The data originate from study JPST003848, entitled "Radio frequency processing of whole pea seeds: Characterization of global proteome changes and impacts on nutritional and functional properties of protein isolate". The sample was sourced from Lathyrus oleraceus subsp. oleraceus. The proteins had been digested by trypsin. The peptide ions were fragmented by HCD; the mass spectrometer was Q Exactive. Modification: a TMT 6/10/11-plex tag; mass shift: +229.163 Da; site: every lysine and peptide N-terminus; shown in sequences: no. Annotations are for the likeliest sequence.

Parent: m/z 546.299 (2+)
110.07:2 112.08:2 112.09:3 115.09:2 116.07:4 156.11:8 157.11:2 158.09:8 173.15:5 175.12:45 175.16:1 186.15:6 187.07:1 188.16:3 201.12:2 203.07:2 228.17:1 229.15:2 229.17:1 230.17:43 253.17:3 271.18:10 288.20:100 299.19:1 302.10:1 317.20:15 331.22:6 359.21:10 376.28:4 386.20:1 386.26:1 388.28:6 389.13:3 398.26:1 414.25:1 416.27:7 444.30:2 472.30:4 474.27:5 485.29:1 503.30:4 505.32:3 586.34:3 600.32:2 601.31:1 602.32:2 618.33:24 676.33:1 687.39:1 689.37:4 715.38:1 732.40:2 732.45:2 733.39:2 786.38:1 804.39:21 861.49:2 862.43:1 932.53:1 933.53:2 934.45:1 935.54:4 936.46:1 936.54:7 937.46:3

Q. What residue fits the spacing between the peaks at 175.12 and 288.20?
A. The peaks are 113.08 apart, matching leucine or isoleucine (L/I) with residue mass 113.08.

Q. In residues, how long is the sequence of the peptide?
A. 8 residues long.

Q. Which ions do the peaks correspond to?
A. [(175.12, "y1 +R"), (288.20, "y2 +I"), (474.27, "y4 +AD"), (676.33, "y6 +SD"), (317.20, "b1 +S"), (416.27, "b2 +V"), (503.30, "b3 +S"), (618.33, "b4 +D"), (689.37, "b5 +A"), (804.39, "b6 +D"), (157.11, "y1-H2O"), (158.09, "y1-NH3"), (271.18, "y2-NH3"), (386.20, "y3-NH3"), (398.26, "b2-H2O"), (485.29, "b3-H2O"), (600.32, "b4-H2O"), (786.38, "b6-H2O"), (388.28, "a2"), (187.07, "internal-DA"), (203.07, "internal-SD"), (302.10, "internal-DAD"), (389.13, "internal-SDAD"), (112.09, "Imm-R-NH3"), (230.17, "whole tag")]

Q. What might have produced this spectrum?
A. SVSDADIR
Posterior probability: 99%

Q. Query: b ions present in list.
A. b1, b2, b3, b4, b5 and b6.

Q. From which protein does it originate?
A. AAA ATPase cdc48 (KIW84_031612, A0A9D4XVS1, Pisum sativum), residues 750 to 757; it is shared, with other genes numbering 2.

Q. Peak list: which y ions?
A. y1, y2, y4 and y6.

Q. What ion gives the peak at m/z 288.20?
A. Identity of m/z 288.20: y2 - the last 2 residues (IR), charge 1+.